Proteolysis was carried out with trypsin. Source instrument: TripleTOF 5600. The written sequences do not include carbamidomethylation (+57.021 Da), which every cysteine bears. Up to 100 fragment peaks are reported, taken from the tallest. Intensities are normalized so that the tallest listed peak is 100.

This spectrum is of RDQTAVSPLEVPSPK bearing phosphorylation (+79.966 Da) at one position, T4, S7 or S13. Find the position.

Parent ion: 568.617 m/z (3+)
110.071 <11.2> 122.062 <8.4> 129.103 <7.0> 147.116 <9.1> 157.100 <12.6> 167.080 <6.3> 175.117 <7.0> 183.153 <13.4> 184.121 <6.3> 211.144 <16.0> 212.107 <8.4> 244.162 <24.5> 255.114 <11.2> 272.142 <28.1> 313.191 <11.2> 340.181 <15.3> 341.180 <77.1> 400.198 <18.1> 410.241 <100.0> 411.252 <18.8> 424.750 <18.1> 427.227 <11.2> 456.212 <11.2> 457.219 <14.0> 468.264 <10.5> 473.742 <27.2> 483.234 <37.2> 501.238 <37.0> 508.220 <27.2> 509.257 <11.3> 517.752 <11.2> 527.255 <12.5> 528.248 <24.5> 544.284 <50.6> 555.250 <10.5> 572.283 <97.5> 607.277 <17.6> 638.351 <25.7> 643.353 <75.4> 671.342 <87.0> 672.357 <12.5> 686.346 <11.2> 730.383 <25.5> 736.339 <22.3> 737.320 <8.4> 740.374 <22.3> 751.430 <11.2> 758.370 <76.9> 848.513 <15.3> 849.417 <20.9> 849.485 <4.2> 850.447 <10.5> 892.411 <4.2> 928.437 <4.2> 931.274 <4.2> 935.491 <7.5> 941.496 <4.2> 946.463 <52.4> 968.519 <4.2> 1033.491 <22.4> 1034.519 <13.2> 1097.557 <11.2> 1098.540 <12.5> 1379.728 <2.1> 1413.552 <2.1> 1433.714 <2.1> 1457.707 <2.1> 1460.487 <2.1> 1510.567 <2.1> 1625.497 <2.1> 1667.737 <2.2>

Ion evidence (y8²⁺ at 473.742, b7 at 758.370 and y8 at 946.463) fits S13, not S7. The observation of b5 at 572.283, b6 at 671.342 and b7 at 758.370 is consistent with S13 and inconsistent with T4. With the modification at S13, the peptide reads RDQTAVSPLEVPS(+79.97)PK.

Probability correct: 99%
Ion assignments:
y4-H3PO4	410.241
b5	572.283
b6	671.342
b7	758.370
a6	643.353
y8	946.463
a5	544.284
b4-H2O	483.234
b4	501.238
y8²⁺	473.742
y4	508.220
y6-H3PO4	638.351
b14-H3PO4²⁺	730.383
y2	244.162
y9	1033.491
y6	736.339
b7-H2O	740.374
y7	849.417
b3	400.198
y8-H3PO4²⁺	424.750
y5	607.277
internal PL	211.144
y3-H3PO4²⁺	157.100
b2-NH3	255.114
y3-H3PO4	313.191
y7-H3PO4	751.430
b10	1097.557
y9-H3PO4²⁺	468.264
b5-NH3	555.250
y1	147.116
y1-H2O	129.103
y8-H2O	928.437
b9	968.519